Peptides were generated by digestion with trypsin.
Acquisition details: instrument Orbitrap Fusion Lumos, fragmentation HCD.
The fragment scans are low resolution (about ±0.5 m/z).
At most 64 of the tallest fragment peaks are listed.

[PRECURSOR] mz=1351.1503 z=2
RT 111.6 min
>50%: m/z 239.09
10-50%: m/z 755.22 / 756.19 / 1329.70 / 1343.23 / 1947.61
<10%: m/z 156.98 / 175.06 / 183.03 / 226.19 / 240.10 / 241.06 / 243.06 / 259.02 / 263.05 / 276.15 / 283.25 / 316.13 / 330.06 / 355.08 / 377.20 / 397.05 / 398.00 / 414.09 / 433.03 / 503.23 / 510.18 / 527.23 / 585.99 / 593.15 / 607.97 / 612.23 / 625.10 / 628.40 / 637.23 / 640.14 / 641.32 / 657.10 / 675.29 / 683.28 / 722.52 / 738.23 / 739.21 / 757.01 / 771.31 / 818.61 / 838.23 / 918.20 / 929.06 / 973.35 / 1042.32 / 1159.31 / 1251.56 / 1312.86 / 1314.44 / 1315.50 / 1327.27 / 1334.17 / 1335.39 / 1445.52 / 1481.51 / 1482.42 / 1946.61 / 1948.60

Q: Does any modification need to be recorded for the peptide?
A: No, there is none to report.

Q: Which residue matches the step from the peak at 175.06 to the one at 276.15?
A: For a gap of 101.09, the match is threonine (T), with residue mass 101.05.

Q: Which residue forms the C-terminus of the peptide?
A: R = arginine.

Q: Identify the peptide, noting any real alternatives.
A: {"RQEIIDSMGENNGFTSMVVLCTTR": "high"}

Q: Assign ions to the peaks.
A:
b6: 755.22
b6 isotope: 756.19
y1: 175.06
b3-NH3: 397.05
b6-NH3: 738.23
y2: 276.15
b3: 414.09
y1-H2O: 156.98
b5: 640.14
y6-NH3: 675.29
b4: 527.23
b10: 1159.31
y3: 377.20
b4-NH3: 510.18
b8: 973.35
y12: 1314.44
y2-NH3: 259.02
y12 isotope: 1315.50
a5: 612.23
y5: 593.15

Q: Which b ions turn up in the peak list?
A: b3, b4, b5, b6, b8 and b10.

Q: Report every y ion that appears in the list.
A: y1, y2, y3, y5 and y12.

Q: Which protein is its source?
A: Putative major head protein (ORF122, F1D1E5, Vibrio phage), residues 188 to 211.